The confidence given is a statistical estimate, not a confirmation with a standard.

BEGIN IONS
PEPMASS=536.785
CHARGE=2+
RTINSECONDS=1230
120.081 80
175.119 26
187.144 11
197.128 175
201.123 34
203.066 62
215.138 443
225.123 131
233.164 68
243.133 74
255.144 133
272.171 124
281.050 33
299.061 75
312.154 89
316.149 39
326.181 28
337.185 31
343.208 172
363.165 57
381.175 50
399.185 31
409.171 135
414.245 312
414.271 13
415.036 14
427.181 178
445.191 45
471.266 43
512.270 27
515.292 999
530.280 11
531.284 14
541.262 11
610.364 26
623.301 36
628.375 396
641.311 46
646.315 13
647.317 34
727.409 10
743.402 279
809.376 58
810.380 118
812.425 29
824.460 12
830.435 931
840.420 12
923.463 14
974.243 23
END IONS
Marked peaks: 175.119 y1 | 272.171 y2 | 343.208 y3 | 414.245 y4 | 515.292 y5 | 628.375 y6 | 743.402 y7 | 830.435 y8 | 243.133 b2 | 445.191 b4 | 255.144 y2-NH3 | 326.181 y3-NH3 | 610.364 y6-H2O | 812.425 y8-H2O | 225.123 b2-H2O | 312.154 b3-H2O | 427.181 b4-H2O | 641.311 b6-H2O | 215.138 a2 | 201.123 LS internal | 203.066 SD internal | 316.149 LSD internal
Putative peptide: ELSDITAAPR
Estimated confidence: 0.99
PTMs: none
Monoisotopic mass: 1071.5560 Da
Intensity explained: 79%
Bond coverage: 8 of 9
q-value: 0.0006
Protein: Dynein heavy chain (SS50377_11139, V6M597)
Protein's organism: Spironucleus salmonicida
Neutral mass: 1071.555 Da
Stretches of unproven order: E1-L2

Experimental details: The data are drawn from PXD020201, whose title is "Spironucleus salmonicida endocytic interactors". Sample from Spironucleus salmonicida. Recorded for this sample: extract: native anti-HA co-immunoprecipitation eluate. The digestion used trypsin. Acquired on Orbitrap Fusion Lumos.